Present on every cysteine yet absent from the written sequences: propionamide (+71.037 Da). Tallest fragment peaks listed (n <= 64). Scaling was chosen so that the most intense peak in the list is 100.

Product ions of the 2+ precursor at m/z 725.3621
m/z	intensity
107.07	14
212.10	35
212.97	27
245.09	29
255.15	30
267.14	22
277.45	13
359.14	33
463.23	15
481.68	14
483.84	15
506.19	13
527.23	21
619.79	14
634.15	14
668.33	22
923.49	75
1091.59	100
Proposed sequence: GGPM[Oxidation]PAPGPELAPSR (strong)
Modifications: oxidation on M4
Elemental formula: C62H100N18O20S
Calculated monoisotopic mass: 1448.7082 Da
Precursor mass error: +1.0 ppm
Cleavages seen: 4 of 14
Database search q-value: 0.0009
Protein match: Myotubularin-related protein 10 (MTMR10, A0A3Q1M9U6)
Position in protein: 707-721
Measured neutral mass: 1448.710 Da
Peak labels: {"923.49": "y9", "1091.59": "y11", "668.33": "y13^2", "212.10": "b3", "359.14": "b4", "527.23": "b6", "463.23": "b6-64", "245.09": "int. PM[Oxidation]"}

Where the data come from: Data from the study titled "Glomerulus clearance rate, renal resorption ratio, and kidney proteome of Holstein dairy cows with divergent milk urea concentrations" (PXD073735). The sample was obtained from Bos taurus. Sample conditions: strain: German Holstein; material: kidney cortex and medulla; medium: total mixed ration, 15% crude protein. Proteins were cut into peptides with trypsin. MS used: Q Exactive HF.